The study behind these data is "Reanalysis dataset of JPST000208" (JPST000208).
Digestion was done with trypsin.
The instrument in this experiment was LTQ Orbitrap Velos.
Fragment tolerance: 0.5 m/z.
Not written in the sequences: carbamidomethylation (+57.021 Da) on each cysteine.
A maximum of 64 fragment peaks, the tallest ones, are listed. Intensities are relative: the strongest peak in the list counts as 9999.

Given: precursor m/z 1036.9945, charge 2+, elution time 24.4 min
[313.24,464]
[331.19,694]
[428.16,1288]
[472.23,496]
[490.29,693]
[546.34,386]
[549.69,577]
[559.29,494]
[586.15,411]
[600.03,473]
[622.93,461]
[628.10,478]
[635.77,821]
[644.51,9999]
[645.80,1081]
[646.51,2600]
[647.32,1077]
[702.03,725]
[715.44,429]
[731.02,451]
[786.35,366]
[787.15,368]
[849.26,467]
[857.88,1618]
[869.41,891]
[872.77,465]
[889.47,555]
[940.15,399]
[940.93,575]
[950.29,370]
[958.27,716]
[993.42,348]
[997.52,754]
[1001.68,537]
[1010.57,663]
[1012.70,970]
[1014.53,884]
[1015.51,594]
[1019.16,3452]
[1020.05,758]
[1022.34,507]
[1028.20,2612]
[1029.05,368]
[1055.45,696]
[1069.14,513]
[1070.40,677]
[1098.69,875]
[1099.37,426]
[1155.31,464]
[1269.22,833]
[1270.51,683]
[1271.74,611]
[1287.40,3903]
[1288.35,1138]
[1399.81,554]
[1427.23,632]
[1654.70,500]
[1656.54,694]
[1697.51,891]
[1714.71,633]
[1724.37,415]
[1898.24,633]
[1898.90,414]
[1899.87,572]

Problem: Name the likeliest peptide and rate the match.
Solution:
1) STAVPSAGDTAPEQDSVERR (near certain, 99%)

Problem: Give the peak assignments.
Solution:
y2-H2O 313.24
a5 428.16
y4 559.29
a7 586.15
y11-H2O²⁺ or y11-NH3²⁺ 635.77
y11²⁺ 644.51
y5 646.51
y5 M+1 647.32
y12²⁺ 702.03
b9 786.35
y16²⁺ 857.88
b10-H2O 869.41
y7 889.47
b11 958.27
y19²⁺ 993.42
precursor-H2O²⁺ 1028.20
b12 1055.45
y11-NH3 1270.51
y11 1287.40
y11 M+1 1288.35
b19 1898.90
b19 M+1 1899.87

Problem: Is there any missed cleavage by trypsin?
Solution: 1: after R19.

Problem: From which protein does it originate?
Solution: Chromosome transmission fidelity protein 18 homolog (CHTF18, Q8WVB6), residues 924 to 943.

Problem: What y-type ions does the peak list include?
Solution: y4, y5, y7, y11, y12, y16 and y19.

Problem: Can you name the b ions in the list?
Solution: b9, b11, b12 and b19.